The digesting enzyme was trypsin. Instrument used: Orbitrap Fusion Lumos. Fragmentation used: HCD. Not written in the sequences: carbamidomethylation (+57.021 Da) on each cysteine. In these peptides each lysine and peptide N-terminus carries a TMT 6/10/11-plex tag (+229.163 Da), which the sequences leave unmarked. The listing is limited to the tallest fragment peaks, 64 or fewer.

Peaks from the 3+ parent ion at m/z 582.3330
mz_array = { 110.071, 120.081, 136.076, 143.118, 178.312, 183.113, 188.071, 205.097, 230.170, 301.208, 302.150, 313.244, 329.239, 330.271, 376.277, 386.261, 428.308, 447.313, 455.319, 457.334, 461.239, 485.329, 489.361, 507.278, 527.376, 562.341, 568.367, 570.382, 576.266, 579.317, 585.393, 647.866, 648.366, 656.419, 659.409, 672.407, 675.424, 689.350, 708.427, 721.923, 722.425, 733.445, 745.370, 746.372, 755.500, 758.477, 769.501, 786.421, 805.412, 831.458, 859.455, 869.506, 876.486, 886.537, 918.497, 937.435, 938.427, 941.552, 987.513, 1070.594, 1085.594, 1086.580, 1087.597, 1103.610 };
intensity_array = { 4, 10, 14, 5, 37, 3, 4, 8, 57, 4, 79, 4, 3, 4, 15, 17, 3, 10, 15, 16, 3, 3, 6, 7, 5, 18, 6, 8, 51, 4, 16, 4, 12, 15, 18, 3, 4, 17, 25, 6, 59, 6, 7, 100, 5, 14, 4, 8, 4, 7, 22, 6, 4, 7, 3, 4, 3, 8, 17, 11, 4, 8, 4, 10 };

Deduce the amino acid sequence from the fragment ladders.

Precursor: m/z 582.3330; charge: 3+; neutral mass: 1743.977 Da.

Series: y; read from: C-terminus; start: water plus a proton (19.018):
y1 205.097: +186.079 = W
y2 302.150: +97.053 = P
y3 659.409: +357.259 = K(+229.16)
y4 758.477: +99.068 = V
y5 886.537: +128.060 = Q
Remaining mass between the last y ion and MH+: 858.45 = a gap that this step does not resolve

Take a proton (1.007) as the start and read the b series from the N-terminus:
b1 301.208: +300.201 = A with the terminal +229.16
b2 461.239: +160.031 = C(+57.02)
b3 576.266: +115.027 = D
b4 689.350: +113.084 = L/I
b5 746.372: +57.022 = G
b6 859.455: +113.083 = L/I
b7 987.513: +128.058 = Q
b8 1086.580: +99.067 = V
Step from the final b ion to the whole peptide (MH+ - H2O): 640.39 = a gap that this step does not resolve

The matched peptide is ACDLGLQVKPW, calculated mass 1743.975 Da. These steps cannot tell L from I.

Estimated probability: 0.99
Matched peaks:
- 205.097: y1
- 302.150: y2
- 659.409: y3
- 758.477: y4
- 886.537: y5
- 301.208: b1
- 461.239: b2
- 576.266: b3
- 689.350: b4
- 746.372: b5
- 859.455: b6
- 987.513: b7
- 1086.580: b8
- 722.425: b9++
- 869.506: y5-NH3
- 831.458: a6
- 455.319: int. KP
- 457.334: int. VK
- 585.393: int. QVK
- 230.170: whole tag